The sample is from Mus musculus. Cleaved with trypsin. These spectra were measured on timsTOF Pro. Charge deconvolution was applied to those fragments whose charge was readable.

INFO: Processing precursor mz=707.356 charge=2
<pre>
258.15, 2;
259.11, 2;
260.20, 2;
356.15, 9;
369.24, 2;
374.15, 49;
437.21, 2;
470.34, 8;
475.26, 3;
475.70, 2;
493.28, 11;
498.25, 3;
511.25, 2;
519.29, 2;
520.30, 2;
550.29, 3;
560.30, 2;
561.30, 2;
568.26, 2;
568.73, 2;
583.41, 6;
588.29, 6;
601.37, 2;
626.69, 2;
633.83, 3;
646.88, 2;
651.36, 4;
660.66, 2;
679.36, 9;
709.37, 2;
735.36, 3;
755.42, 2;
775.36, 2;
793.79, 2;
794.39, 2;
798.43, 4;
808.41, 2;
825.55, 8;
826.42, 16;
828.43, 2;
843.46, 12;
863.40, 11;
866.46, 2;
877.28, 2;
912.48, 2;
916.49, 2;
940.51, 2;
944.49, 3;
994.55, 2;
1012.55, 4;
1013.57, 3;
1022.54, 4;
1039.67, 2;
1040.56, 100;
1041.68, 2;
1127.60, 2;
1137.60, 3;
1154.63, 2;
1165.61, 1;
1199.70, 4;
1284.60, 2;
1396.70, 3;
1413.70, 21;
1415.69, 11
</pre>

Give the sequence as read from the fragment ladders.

Precursor neutral mass is 1412.697 Da (m/z 707.356, charge state 2+).

The y ladder begins at 19.018 (water plus a proton) and is read from the C-terminus:
y? 374.15: +355.13 = a stretch that the mass alone does not identify
y? 588.29: +214.14 = a gap consistent with L/I + T
y? 735.36: +147.07 = F
Gap between the last y ion and the whole peptide (MH+): 678.34 = a stretch that the mass alone does not identify

b series read N-terminus first; origin at a proton (1.007):
b? 493.28: +492.27 = a stretch that the mass alone does not identify
b? 679.36: +186.08 = W
b? 826.42: +147.06 = F
b? 1040.56: +214.14 = a gap consistent with L/I + T
b? 1137.60: +97.04 = P
Delta (MH+ - H2O - last b): 258.09 = perhaps E + E

Partial sequence: (492.27 Da)WF(214.14 Da)P(258.09 Da).

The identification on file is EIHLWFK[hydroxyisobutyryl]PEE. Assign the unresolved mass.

EIHL weighs 492.270, for the gap of 492.27.
K[hydroxyisobutyryl] weighs 214.132, for the gap of 214.14.
EE weighs 258.085, for the gap of 258.09.
Calculated mass 1412.698 Da; observed 1412.697 Da.

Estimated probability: 90%
Peak labels: 374.15 (y3); 588.29 (y4); 735.36 (y5); 493.28 (b4); 679.36 (b5); 826.42 (b6); 1040.56 (b7); 1137.60 (b8); 633.83 (b9^2); 356.15 (y3-H2O); 475.26 (b4-H2O); 808.41 (b6-H2O); 1022.54 (b7-H2O); 560.30 (b8-H2O^2); 651.36 (a5); 798.43 (a6)